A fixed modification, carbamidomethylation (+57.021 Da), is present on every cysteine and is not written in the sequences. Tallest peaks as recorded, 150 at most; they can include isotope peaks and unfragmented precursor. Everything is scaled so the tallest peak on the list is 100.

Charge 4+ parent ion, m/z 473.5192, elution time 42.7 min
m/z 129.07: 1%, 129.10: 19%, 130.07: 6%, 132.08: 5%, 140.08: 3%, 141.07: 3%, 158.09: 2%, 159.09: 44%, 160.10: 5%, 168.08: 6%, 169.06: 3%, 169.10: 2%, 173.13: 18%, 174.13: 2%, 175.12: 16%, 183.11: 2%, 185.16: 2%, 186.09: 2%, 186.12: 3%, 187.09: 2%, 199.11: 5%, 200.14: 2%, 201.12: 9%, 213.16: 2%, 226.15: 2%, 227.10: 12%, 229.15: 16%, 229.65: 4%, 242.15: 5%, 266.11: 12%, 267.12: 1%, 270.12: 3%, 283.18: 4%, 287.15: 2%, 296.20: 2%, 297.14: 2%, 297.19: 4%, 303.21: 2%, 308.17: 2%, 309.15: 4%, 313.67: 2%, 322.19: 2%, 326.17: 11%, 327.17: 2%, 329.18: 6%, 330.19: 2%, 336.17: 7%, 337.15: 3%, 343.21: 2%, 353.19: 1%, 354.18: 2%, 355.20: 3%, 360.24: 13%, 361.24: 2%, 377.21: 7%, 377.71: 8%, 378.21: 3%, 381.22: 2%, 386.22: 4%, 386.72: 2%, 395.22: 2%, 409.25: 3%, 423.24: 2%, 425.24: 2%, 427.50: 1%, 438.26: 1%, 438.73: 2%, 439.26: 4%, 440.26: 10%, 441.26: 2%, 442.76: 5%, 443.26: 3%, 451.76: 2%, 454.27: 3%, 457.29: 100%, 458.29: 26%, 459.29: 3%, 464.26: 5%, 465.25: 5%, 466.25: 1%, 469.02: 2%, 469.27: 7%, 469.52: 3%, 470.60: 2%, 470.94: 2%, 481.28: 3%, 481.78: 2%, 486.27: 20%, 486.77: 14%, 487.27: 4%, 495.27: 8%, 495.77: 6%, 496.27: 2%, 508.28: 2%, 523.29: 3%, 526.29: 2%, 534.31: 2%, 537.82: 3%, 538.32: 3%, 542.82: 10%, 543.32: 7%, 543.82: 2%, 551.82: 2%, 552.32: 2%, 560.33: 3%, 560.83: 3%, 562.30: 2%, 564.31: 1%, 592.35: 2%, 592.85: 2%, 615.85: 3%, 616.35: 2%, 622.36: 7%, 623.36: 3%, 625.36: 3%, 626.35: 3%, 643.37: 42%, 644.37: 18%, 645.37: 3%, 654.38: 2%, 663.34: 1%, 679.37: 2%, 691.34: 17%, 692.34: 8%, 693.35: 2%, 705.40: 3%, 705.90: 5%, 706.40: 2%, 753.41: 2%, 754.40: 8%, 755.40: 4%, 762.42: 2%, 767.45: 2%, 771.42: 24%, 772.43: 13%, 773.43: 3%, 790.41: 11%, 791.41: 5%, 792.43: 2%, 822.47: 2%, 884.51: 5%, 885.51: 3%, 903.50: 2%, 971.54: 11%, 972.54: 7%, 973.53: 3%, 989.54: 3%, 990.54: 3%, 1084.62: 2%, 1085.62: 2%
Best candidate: QGPAKPEVLSIQWPGKR 0.99
Formula: C86H139N25O23
Monoisotopic mass: 1890.0476 Da
Backbone bonds with an ion: 13 of 16
Taxon: Homo sapiens
Neutral mass: 1890.048 Da
Residues the ladder does not order: Q1-G2, P3-A4, P6-E7
Fragment matches: 175.12 = y1, 303.21 = y2, 360.24 = y3, 457.29 = y4, 229.15 = y4++, 643.37 = y5, 322.19 = y5++, 771.42 = y6, 386.22 = y6++, 884.51 = y7, 442.76 = y7++, 971.54 = y8, 486.27 = y8++, 1084.62 = y9, 542.82 = y9++, 592.35 = y10++, 705.40 = y12++, 470.60 = y12+++, 186.09 = b2, 354.18 = b4, 343.21 = y3-NH3, 440.26 = y4-NH3, 626.35 = y5-NH3, 313.67 = y5-NH3++, 754.40 = y6-NH3, 377.71 = y6-NH3++, 168.08 = b2-H2O, 169.06 = b2-NH3, 266.11 = b3-NH3, 336.17 = b4-H2O, 337.15 = b4-NH3, 464.26 = b5-H2O, 465.25 = b5-NH3, 562.30 = b6-NH3, 691.34 = b7-NH3, 790.41 = b8-NH3, 395.22 = b8-H2O++, 451.76 = b9-H2O++, 989.54 = b10-H2O, 495.27 = b10-H2O++, 551.82 = b11-H2O++, 615.85 = b12-H2O++, 158.09 = a2, 469.02 = precursor-H2O++++, 469.27 = precursor-NH3++++, 169.10 = internal PA, 173.13 = internal LS-CO, 183.11 = internal LS-H2O, 185.16 = internal VL-CO, 186.12 = internal GK, 199.11 = internal PE-CO, 200.14 = internal AK, 201.12 = internal LS, 213.16 = internal VL, 226.15 = internal KP, 227.10 = internal PE, 242.15 = internal IQ, 283.18 = internal PGK, 297.19 = internal PAK, 326.17 = internal PEV, 329.18 = internal SIQ, 355.20 = internal KPE, 439.26 = internal PEVL, 454.27 = internal KPEV, 523.29 = internal PAKPE, 526.29 = internal PEVLS, 622.36 = internal PAKPEV, 159.09 = Imm-W, 160.10 = Imm-W isotope, 174.13 = internal LS-CO isotope, 229.65 = y4++ isotope, 267.12 = b3-NH3 isotope, 330.19 = internal SIQ isotope, 361.24 = y3 isotope, 378.21 = y6-NH3++ isotope, 386.72 = y6++ isotope, 441.26 = y4-NH3 isotope, 443.26 = y7++ isotope, 458.29 = y4 isotope, 459.29 = y4 2nd isotope, 466.25 = b5-NH3 isotope, 469.52 = precursor-NH3++++ isotope, 470.94 = y12+++ isotope, 486.77 = y8++ isotope, 487.27 = y8++ 2nd isotope, 495.77 = b10-H2O++ isotope, 496.27 = b10-H2O++ 2nd isotope, 543.32 = y9++ isotope, 543.82 = y9++ 2nd isotope, 552.32 = b11-H2O++ isotope, 592.85 = y10++ isotope, 616.35 = b12-H2O++ isotope, 623.36 = internal PAKPEV isotope, 644.37 = y5 isotope, 645.37 = y5 2nd isotope, 692.34 = b7-NH3 isotope, 693.35 = b7-NH3 2nd isotope, 705.90 = y12++ isotope, 706.40 = y12++ 2nd isotope, 755.40 = y6-NH3 isotope, 772.43 = y6 isotope, 773.43 = y6 2nd isotope, 791.41 = b8-NH3 isotope, 885.51 = y7 isotope, 972.54 = y8 isotope, 990.54 = b10-H2O isotope, 1085.62 = y9 isotope

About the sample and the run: Derived from Homo sapiens. The peptides result from digestion with trypsin. Fragmentation | HCD.